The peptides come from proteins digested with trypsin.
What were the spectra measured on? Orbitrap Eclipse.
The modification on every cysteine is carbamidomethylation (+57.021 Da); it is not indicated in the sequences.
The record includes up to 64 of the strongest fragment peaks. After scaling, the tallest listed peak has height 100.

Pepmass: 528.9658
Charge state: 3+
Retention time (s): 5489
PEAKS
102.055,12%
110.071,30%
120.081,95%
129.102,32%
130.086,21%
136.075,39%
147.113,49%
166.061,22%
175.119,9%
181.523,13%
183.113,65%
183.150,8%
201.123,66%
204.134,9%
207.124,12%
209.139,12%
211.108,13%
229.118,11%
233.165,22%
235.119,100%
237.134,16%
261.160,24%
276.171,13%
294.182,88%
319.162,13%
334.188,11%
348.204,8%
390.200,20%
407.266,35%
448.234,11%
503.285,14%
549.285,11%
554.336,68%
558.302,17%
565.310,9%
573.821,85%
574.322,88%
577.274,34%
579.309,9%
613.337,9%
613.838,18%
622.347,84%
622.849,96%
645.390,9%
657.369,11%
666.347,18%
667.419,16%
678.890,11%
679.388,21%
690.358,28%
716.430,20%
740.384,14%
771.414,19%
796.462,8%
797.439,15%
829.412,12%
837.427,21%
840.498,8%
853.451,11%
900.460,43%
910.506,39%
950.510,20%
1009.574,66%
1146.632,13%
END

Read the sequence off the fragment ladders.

The precursor sits at m/z 528.9658 with charge 3+, so the neutral mass is 1583.876 Da.

Starting from water plus a proton (19.018), the y series reads from the C-terminus:
y1 147.113: +128.095 = K
y2 294.182: +147.069 = F
y3 407.266: +113.084 = L/I
y4 554.336: +147.070 = F
y5 667.419: +113.083 = L/I
y6 796.462: +129.043 = E
y7 910.506: +114.044 = N
y8 1009.574: +99.068 = V
y9 1146.632: +137.058 = H
What is left from the last y ion to MH+: 438.25 = an unassigned stretch

These steps get as far as <438.25>HVNELFLFK, leaving the gaps open. Mass does not tell L from I, so L stands for either.

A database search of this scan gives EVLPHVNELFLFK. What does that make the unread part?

Gap 438.25 -> EVLP (438.248)
Total: 1583.871 Da calculated, 1583.876 Da from the precursor.

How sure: confident
Peaks accounted for:
a1	102.06
imm H	110.07
imm F	120.08
y1-H2O	129.10
y1-NH3	130.09
y1	147.11
a2	201.12
y3++	204.13
PH-CO internal	207.12
HV-CO internal	209.14
b2-H2O	211.11
b2	229.12
LF-CO internal	233.17
PH internal	235.12
HV internal	237.13
LF internal	261.16
y2-H2O	276.17
y2	294.18
PHV internal	334.19
LPH internal	348.20
ELF internal	390.20
y3	407.27
PHVN internal	448.23
ELFL internal	503.29
y4	554.34
b5-H2O	558.30
y9-NH3++	565.31
y9++	573.82
y9++ 13C	574.32
PHVNE internal	577.27
y10-H2O++	613.34
y10-NH3++	613.84
y10++	622.35
y10++ 13C	622.85
b6-H2O	657.37
y5	667.42
y11++	678.89
PHVNEL internal	690.36
b7-H2O	771.41
y6	796.46
b8-H2O	900.46
y7	910.51
y8	1009.57
y9	1146.63